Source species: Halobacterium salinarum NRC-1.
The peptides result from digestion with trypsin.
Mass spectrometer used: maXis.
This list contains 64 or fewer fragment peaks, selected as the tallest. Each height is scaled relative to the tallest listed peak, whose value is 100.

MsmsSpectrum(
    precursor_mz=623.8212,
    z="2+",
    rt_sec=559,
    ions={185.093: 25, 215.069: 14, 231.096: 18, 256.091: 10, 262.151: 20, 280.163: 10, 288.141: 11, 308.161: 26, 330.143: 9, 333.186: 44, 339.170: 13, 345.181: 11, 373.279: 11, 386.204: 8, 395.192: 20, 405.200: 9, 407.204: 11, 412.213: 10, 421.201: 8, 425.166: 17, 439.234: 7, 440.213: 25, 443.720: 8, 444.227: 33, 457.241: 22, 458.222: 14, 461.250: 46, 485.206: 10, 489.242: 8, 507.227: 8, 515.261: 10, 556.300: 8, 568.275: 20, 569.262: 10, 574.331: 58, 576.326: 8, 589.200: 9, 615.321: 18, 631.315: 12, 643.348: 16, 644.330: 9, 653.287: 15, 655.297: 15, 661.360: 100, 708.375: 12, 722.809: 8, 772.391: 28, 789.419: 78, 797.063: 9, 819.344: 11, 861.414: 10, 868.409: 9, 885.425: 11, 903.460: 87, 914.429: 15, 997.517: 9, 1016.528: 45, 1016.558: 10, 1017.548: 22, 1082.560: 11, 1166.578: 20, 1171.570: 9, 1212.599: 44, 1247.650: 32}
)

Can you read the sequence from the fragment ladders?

Taking the precursor at m/z 623.8212 with its charge of 2+, we get a neutral mass of 1245.628 Da.

Starting from water plus a proton (19.018), the y series reads from the C-terminus:
y2 262.151: +243.133 = perhaps D + K, or R + S (order unknown)
y3 333.186: +71.035 = A
y4 461.250: +128.064 = Q
y5 574.331: +113.081 = L/I
y6 661.360: +87.029 = S
y7 789.419: +128.059 = Q
y8 903.460: +114.041 = N
y9 1016.558: +113.098 = L/I
Step from the final y ion to the whole peptide (MH+): 230.08 = perhaps E + T (order unknown)

The b ladder begins at 1.007 (a proton) and is read from the N-terminus:
b2 231.096: +230.089 = perhaps E + T (order unknown)
b4 458.222: +227.126 = perhaps A + R, or L/I + N, or Q + V (order unknown)

Sequence with mass gaps: <gap 230.089>LNQSLQA<gap 243.133>. L = Leu or Ile.

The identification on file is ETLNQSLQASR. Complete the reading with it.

The gap of 230.089 is ET, calculated 230.090.
The gap of 243.133 is SR, calculated 243.133.
Calculated mass 1245.631 Da; observed 1245.628 Da.

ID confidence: 99%
Interpreted peaks:
ion	m/z
b2	231.096
y2	262.151
y3	333.186
y7-H2O(2+)	386.204
b4-H2O	440.213
y8-NH3(2+)	443.720
y4-NH3	444.227
TLNQ internal	457.241
b4	458.222
y4	461.250
b5-H2O	568.275
b5-NH3	569.262
y5	574.331
y6-H2O	643.348
y6-NH3	644.330
b6-H2O	655.297
y6	661.360
y7-NH3	772.391
y7	789.419
y8	903.460
y9	1016.558